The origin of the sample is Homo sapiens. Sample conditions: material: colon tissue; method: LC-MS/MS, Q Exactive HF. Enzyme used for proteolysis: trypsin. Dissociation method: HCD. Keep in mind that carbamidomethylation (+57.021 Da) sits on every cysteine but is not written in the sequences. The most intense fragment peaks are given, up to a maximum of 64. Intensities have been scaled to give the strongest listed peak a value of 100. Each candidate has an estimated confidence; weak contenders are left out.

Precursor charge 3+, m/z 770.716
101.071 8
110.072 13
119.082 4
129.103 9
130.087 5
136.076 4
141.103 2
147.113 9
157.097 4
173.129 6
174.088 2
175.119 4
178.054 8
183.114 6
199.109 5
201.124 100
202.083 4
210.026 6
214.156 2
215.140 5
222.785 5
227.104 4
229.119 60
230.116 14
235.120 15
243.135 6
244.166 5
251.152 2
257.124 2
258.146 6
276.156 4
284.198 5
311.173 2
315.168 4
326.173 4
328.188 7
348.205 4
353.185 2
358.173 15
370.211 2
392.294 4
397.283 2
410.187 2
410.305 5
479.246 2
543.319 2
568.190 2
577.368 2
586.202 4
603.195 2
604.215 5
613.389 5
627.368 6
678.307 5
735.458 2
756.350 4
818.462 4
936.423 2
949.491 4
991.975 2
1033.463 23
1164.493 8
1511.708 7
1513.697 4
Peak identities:
147.113 y1
276.156 y2
936.423 y8
1033.463 y9
1164.493 y10
1511.708 y13
756.350 y13^2
229.119 b2
328.188 b3
129.103 y1-H2O
130.087 y1-NH3
258.146 y2-H2O
201.124 a2
174.088 internal-SN-CO
202.083 internal-SN
215.140 internal-LE-CO
230.116 internal-TQ
235.120 internal-PH
243.135 internal-LE
251.152 internal-HL
257.124 internal-QQ
348.205 internal-LPH
358.173 internal-TQQ
370.211 internal-QQL
479.246 internal-PHLM
101.071 imm. Q
110.072 imm. H
Likeliest peptide: DLVTQQLPHLMPSNCGLEEK isolated at M+1 - probable
Formula: C98H161N27O33S2 | Calculated monoisotopic mass: 2308.1192 Da | Bonds covered: 8 of 19 | Observed mass: 2309.126 Da (M+1 peak) | Order not shown by the fragments: D1-L2, T4-L7, P8-L10, S13-E18